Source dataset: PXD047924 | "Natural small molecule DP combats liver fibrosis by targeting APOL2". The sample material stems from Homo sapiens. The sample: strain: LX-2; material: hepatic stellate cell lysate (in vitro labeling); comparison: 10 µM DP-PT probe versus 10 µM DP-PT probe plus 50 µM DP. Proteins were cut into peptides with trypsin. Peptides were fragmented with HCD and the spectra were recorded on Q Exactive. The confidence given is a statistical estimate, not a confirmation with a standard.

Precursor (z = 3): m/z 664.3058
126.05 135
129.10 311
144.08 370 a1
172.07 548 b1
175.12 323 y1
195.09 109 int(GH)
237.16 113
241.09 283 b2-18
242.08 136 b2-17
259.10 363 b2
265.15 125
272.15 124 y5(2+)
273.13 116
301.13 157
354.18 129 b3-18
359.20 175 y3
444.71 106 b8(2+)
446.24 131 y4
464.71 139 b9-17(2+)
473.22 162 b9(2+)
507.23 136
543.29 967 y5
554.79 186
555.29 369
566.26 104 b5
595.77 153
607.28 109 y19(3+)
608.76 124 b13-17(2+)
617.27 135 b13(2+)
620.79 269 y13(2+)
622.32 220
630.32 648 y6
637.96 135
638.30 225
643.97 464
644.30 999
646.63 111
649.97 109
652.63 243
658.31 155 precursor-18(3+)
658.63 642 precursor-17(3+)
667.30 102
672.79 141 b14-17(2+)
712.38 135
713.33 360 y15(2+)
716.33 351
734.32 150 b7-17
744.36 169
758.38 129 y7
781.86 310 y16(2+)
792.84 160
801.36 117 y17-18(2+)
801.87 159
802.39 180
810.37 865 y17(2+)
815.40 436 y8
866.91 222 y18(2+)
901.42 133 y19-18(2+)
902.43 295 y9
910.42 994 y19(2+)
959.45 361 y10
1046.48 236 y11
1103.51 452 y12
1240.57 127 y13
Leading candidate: (carb)-QSLGHGQHGSGSGQSPSPSR (fairly confident)
Modifications: carbamylation on the N-terminus
Precursor mass error: -2.3 ppm
Bonds covered: 17 of 19
Source protein: Hornerin (HRNR, Q86YZ3)